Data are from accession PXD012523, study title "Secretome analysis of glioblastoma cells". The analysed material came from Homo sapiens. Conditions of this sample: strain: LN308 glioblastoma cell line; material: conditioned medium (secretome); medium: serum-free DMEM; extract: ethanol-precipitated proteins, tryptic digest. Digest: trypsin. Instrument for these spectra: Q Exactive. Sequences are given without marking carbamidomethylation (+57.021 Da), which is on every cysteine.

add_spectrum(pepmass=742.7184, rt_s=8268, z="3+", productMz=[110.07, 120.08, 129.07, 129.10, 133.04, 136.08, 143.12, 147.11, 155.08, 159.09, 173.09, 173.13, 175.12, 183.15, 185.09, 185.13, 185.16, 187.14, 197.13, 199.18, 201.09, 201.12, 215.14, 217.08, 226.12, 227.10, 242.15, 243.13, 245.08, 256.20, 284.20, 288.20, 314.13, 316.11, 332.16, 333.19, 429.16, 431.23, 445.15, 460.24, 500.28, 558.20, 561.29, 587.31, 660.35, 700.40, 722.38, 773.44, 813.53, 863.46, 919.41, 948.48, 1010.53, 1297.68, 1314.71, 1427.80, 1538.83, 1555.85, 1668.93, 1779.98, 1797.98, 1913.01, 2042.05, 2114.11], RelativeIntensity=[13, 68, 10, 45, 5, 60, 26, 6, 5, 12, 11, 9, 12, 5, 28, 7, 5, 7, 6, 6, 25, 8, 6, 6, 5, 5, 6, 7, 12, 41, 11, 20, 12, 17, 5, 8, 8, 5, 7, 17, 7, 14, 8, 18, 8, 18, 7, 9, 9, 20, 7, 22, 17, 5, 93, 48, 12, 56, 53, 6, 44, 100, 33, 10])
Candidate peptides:
  [+42.0106]-AAEDELQLPRLPELFETGR: very high, 99%
Modified residues: acetylation on the N-terminus; Formula: C98H156N26O33; Precursor mass error: +0.3 ppm; Explained intensity: 61%; Cleavages seen: 11 of 18; Source protein: Immunoglobulin-binding protein 1 (IGBP1, P78318); Residues: 2-20; Species: Homo sapiens; Precursor neutral mass: 2225.133 Da; Residues whose order the peaks leave open: A1-A2, P9-L11, P12-E13, L14-E16, T17-G18
Labelled peaks: 120.08 [imm. F], 173.09 [int AE-CO], 175.12 [y_1], 185.09 [b_2], 201.09 [int AE], 215.14 [int EL-CO], 217.08 [int ED-CO], 227.10 [int PE], 242.15 [int LQ], 243.13 [int EL], 245.08 [int ED], 314.13 [b_3], 316.11 [int AED], 333.19 [y_3], 429.16 [b_4], 445.15 [int AEDE], 558.20 [b_5], 722.38 [y_6], 948.48 [y_8], 1297.68 [y_11-NH3], 1314.71 [y_11], 1427.80 [y_12], 1538.83 [y_13-NH3], 1555.85 [y_13], 1668.93 [y_14], 1779.98 [y_15-H2O], 1797.98 [y_15], 1913.01 [y_16], 2042.05 [y_17]